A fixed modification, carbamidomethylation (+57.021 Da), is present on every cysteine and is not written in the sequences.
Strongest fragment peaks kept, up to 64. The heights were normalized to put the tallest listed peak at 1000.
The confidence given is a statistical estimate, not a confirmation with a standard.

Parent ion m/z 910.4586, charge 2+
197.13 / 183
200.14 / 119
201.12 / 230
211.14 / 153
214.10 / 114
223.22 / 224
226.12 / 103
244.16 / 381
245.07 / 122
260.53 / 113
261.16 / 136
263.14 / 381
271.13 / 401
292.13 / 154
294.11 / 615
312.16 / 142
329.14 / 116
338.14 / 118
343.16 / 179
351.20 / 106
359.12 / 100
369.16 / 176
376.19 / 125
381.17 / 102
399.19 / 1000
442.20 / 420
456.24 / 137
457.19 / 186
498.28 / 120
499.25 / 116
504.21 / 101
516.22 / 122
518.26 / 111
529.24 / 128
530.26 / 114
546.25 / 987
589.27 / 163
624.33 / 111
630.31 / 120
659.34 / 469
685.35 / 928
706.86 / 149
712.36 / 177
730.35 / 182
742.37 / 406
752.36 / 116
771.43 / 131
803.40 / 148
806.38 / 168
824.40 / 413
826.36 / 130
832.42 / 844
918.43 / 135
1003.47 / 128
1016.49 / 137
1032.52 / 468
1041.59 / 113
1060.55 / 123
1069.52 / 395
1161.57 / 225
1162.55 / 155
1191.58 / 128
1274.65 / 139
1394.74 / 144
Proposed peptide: [+27.9949]-IEQFIESIFPTQDPK (fairly confident, 90%)
PTMs: formylation on the N-terminus
Precursor mass error: -0.7 ppm
Matched intensity: 42%
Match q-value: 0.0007
Protein: Squalene synthase (SMACR_07413, A0A8S8ZKQ9)
Location: 377-391
Neutral mass: 1818.903 Da
Order not fixed by the main ion series: I1-E2, S7-I8, P10-D13, P14-K15
Ion assignments: 201.12 internal SI, 244.16 y2, 261.16 internal FI, 271.13 b2, 381.17 b3-H2O, 399.19 b3, 546.25 b4, 659.34 b5, 685.35 y6, 832.42 y7, 1032.52 y9, 1161.57 y10, 1274.65 y11

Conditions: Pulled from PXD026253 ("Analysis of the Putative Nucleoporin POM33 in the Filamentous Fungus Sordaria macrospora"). Organism of origin: Sordaria macrospora. The study asks which proteins interact with the putative nucleoporin POM33 in Sordaria macrospora, and whether it anchors the STRIPAK complex. TagRFP-T pulldowns from a POM33-TagRFP-T complemented deletion strain were compared with a free TagRFP-T control strain, with three biological replicates in two independent experiments, followed by label-free quantification. Recorded for this sample: material: mycelium; medium: biomalt maize medium (BMM), liquid; time: 3 days growth; extract: anti-TagRFP-T pulldown, in-gel tryptic digest. Digestion: trypsin. Acquisition instrument: Q Exactive HF. The peak lists were processed by MaxQuant, which moves fragments of known charge to their 1+ m/z.